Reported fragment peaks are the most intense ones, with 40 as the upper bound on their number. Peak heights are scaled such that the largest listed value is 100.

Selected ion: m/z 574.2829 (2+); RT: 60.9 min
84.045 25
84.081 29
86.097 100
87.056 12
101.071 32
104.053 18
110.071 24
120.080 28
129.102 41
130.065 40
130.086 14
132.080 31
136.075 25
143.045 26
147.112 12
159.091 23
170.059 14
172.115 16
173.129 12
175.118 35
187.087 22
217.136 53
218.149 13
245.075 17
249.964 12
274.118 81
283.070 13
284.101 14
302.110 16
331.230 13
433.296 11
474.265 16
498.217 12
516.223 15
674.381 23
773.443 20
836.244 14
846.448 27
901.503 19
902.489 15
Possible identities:
  DWGTDELIAK - high, 90%
Theoretical neutral mass: 1146.5557 Da
Error: -3.9 ppm
Intensity explained: 42%
Cleavages seen: 4 of 9
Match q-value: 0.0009
Protein match: Uncharacterized protein (NITMOv2_4300, A0A0K2GJ63)
Species: Nitrospira moscoviensis
Measured neutral mass: 1146.551 Da
Matched peaks:
86.097	Imm-L/I
274.118	a2
129.102	y1-18
84.081	Imm-K-17
846.448	y8
84.045	Imm-E-18
159.091	Imm-W
302.110	b2
284.101	b2-18
130.086	y1-17
218.149	y2
331.230	y3
147.112	y1
Probably co-isolated: MIQVSLALDR (2+, m/z 573.32): y1 175.118, y4 474.265, y6 674.381, y7 773.443, y8 901.503

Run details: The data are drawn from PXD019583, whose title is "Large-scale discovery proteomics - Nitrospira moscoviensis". The sample material stems from Nitrospira moscoviensis. Recorded for this sample: run type: fraction series; strain: M-1; genome: NZ_CP011801.1; material: cells; medium: NOB mineral salts medium with nitrite; setting: membrane bioreactor, steady state; extract: soluble protein fraction, high pH reversed-phase fractionated; fraction: high pH fraction 8. Digested with trypsin. Acquired on Q Exactive.